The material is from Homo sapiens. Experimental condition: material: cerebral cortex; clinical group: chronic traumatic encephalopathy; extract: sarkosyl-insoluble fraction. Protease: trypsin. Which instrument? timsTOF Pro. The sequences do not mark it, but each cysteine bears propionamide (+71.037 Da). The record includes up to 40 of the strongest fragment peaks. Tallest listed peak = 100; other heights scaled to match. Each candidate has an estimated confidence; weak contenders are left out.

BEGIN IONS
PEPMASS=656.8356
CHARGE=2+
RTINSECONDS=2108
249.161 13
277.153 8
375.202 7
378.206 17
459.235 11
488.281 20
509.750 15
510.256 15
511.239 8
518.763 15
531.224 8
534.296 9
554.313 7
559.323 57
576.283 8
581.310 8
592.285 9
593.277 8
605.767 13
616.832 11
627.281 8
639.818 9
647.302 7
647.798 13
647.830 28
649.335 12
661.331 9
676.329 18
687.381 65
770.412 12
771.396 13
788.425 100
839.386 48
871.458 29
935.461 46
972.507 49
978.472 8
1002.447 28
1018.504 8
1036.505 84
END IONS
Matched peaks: 249.161 is a2, 277.153 is b2, 375.202 is y3, 378.206 is b3, 459.235 is y8-H2O²⁺, 488.281 is y4, 509.750 is y9-H2O²⁺, 510.256 is y9-H2O²⁺ isotope, 518.763 is y9²⁺, 559.323 is y5, 647.830 is precursor-H2O²⁺, 687.381 is y6, 770.412 is y7-H2O, 771.396 is y7-NH3, 788.425 is y7, 935.461 is y8, 972.507 is y9-CH4SO, 1018.504 is y9-H2O, 1036.505 is y9
Shortlist:
1) YLTM(+15.99)TQALEAR: 99%
Formula: C56H93N15O19S; Theoretical neutral mass: 1311.6493 Da; Matched intensity: 68%; Bonds covered: 7 of 10; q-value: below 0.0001; Neutral mass: 1311.657 Da; Residues whose order the peaks leave open: Y1-L2, E9-R11